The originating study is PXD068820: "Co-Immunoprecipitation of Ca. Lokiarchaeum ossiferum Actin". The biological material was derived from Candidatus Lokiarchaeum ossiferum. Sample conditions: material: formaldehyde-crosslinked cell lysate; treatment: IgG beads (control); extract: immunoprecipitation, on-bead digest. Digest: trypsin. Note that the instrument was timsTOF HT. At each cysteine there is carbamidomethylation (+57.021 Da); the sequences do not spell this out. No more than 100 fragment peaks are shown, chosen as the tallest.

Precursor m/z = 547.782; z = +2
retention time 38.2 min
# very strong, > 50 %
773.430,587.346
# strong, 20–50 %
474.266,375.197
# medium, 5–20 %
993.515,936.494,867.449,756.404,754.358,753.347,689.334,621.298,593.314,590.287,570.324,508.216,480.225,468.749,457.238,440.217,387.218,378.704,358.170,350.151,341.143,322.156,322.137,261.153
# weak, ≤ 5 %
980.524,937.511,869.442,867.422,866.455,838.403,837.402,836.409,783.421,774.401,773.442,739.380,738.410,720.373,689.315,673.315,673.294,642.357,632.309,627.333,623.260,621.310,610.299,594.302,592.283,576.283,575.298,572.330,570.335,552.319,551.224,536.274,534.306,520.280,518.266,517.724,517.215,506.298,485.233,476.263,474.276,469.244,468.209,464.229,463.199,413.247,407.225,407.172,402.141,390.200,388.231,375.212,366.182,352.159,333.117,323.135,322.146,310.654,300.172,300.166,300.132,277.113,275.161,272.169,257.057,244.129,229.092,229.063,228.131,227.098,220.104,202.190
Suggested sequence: TGYWLVNNK
Confidence in the match: 0.99
Competing matches: none close
Modified residues: none | Monoisotopic mass: 1093.5556 Da | Intensity explained: 66% | Bonds covered: 7 of 8 | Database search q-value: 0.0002 | Source protein: NAD(P)H-quinone oxidoreductase subunit I, chloroplastic (NEF87_001209, A0ABY6HR14) | Position in protein: 431-439 | Protein's organism: Candidatus Lokiarchaeum | Observed mass: 1093.549 Da
Interpreted peaks: 773.43 y6, 587.35 y5, 474.27 y4, 375.20 y3, 993.52 y8, 936.49 y7, 756.40 y6-NH3, 508.22 b4, 322.14 b3, 480.23 a4, 350.15 YW internal, 322.16 YW-CO internal, 387.22 y6++, 358.17 y3-NH3, 621.30 b5, 457.24 y4-NH3, 261.15 y2, 570.32 y5-NH3, 378.70 y6-NH3++, 468.75 y7++, 407.17 GYW internal, 720.37 b6, 300.17 WL internal, 244.13 y2-NH3, 229.09 NN internal